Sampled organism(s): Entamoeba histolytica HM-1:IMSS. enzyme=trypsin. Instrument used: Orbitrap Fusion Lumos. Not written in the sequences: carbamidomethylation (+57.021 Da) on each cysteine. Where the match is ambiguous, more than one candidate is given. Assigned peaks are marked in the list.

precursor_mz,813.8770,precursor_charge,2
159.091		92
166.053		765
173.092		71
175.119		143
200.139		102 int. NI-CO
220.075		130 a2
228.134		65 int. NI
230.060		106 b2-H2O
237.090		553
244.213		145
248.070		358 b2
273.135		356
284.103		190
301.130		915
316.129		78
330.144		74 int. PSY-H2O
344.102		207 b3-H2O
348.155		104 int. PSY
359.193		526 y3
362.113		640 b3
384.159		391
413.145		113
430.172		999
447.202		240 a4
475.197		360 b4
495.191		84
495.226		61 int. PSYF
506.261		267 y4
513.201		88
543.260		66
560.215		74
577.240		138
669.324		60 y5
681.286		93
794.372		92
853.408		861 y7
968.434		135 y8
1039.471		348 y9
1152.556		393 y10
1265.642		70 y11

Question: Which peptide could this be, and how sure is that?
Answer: CSNIIADPSYFPDK
Estimated probability: 99%

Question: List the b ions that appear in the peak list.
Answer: b2, b3 and b4.